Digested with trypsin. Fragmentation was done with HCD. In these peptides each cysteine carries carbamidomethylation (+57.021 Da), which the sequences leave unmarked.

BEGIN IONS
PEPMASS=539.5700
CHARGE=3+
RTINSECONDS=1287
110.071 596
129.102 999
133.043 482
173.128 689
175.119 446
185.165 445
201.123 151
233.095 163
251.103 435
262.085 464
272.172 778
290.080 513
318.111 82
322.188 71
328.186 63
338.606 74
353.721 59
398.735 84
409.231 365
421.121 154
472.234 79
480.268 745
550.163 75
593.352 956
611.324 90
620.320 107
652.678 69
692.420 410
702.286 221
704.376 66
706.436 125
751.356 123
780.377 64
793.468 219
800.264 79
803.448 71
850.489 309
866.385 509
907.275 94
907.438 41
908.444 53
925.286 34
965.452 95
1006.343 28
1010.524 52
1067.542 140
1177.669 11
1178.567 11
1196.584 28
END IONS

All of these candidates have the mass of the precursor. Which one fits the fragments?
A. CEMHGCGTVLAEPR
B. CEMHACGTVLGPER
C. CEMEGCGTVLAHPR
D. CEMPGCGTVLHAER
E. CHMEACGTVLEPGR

Choose C, CEMEGCGTVLAHPR.

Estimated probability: 0.99
Fragment assignments:
mz,ion
175.119,y(1)
272.172,y(2)
409.231,y(3)
480.268,y(4)
593.352,y(5)
692.420,y(6)
793.468,y(7)
850.489,y(8)
1010.524,y(9)
1067.542,y(10)
1196.584,y(11)
290.080,b(2)
421.121,b(3)
550.163,b(4)
925.286,b(8)
1178.567,y(11)-H2O
907.275,b(8)-H2O
1006.343,b(9)-H2O
133.043,a(1)
262.085,a(2)
173.128,internal TV-CO
201.123,internal TV
318.111,internal MEG
322.188,internal LAH
110.071,imm H